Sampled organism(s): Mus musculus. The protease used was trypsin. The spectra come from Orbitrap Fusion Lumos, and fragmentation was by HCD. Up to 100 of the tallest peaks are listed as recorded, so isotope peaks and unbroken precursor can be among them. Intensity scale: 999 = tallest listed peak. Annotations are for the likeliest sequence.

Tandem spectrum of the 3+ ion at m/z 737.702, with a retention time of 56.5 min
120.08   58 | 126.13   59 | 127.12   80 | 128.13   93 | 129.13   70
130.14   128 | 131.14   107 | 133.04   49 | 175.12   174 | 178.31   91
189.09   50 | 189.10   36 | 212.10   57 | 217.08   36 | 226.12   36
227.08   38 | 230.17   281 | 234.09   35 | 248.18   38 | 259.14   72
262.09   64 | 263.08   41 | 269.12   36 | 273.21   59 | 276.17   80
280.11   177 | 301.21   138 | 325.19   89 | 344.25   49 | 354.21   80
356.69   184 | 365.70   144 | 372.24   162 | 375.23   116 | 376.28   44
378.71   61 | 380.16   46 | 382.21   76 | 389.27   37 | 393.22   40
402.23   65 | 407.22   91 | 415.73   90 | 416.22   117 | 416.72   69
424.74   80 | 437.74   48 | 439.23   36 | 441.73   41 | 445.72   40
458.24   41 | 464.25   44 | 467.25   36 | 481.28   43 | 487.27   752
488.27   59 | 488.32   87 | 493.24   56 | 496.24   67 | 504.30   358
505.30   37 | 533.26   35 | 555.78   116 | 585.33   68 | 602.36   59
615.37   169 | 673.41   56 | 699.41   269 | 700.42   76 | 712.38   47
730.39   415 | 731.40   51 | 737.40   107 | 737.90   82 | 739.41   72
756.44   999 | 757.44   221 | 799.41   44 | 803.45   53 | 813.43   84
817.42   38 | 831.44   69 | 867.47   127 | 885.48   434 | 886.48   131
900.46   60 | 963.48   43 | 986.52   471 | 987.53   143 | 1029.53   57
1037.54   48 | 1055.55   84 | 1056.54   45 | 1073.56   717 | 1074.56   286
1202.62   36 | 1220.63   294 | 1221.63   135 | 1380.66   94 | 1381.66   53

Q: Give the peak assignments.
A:
175.12	y1 +R
276.17	y2 +T
375.23	y3 +V
488.32	y4 +L
602.36	y5 +N
699.41	y6 +P
756.44	y7 +G
885.48	y8 +E
986.52	y9 +T
1073.56	y10 +S
1220.63	y11 +F
1380.66	y12 +C(+57.02)
615.37	b4
730.39	b5 +D
365.70	b5²⁺
831.44	b6 +T
416.22	b6²⁺
496.24	b7²⁺ +C(+57.02)
259.14	y2-NH3
585.33	y5-NH3
739.41	y7-NH3
867.47	y8-H2O
1055.55	y10-H2O
1202.62	y11-H2O
712.38	b5-H2O
356.69	b5-H2O²⁺
813.43	b6-H2O
407.22	b6-H2O²⁺
803.45	a6
189.09	internal ST
212.10	internal PN
217.08	internal DT
234.09	internal TC(+57.02)-CO
262.09	internal TC(+57.02)
269.12	internal GPN
325.19	internal PNL
382.21	internal GPNL
120.08	Imm-F
133.04	Imm-C(cam)
230.17	tag ion
126.13	reporter
127.12	reporter
128.13	reporter
129.13	reporter
130.14	reporter
131.14	reporter
416.72	b6²⁺ iso1
700.42	y6 iso1
731.40	b5 iso1
757.44	y7 iso1
886.48	y8 iso1
987.53	y9 iso1
1074.56	y10 iso1
1221.63	y11 iso1
1381.66	y12 iso1

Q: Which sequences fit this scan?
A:
- AADK(+229.16)DTC(+57.02)FSTEGPNLVTR, 99%

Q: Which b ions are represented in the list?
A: b4, b5, b6 and b7.

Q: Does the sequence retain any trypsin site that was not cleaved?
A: The chain stayed uncut after K4, which makes 1.

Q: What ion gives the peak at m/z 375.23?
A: The peak at m/z 375.23 is assigned to y3, which represents the last 3 residues (VTR), charge 1+.